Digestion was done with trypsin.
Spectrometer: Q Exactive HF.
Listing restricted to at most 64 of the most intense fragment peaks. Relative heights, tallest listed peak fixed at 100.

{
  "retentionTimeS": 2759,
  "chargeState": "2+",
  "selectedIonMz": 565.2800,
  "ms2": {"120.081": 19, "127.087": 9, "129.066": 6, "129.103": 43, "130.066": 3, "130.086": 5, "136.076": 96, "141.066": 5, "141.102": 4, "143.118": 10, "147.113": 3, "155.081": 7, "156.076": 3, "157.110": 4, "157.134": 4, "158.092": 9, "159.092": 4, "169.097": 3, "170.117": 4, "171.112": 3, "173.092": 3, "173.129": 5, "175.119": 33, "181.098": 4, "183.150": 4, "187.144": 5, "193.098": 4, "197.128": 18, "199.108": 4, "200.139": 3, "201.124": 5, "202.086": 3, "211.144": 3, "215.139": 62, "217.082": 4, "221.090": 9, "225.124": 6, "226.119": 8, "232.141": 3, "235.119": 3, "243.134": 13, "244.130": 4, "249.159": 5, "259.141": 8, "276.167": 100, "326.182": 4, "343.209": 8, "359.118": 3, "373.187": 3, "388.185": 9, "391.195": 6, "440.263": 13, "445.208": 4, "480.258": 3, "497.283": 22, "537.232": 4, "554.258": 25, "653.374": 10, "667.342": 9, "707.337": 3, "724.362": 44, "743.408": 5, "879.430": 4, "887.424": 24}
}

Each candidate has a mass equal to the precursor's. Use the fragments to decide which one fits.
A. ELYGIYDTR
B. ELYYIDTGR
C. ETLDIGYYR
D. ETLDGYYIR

(A)
Tally of matched b and y ions: 8 for A, 5 for B, 1 for C and 1 for D.

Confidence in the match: 99%
Identified fragments: y1 +R at 175.12; y2 +T at 276.17; y3 +D at 391.20; y4 +Y at 554.26; y5 +I at 667.34; y6 +G at 724.36; y7 +Y at 887.42; b2 +EL at 243.13; y1-H2O at 157.11; y1-NH3 at 158.09; y2-NH3 at 259.14; y3-H2O at 373.19; y4-NH3 at 537.23; y6-NH3 at 707.34; b2-H2O at 225.12; b3-H2O at 388.19; b4-H2O at 445.21; a2 at 215.14; int(GI-CO) at 143.12; int(GI) at 171.11; int(YG-CO) at 193.10; int(DT) at 217.08; int(YG) at 221.09; imm(Y) at 136.08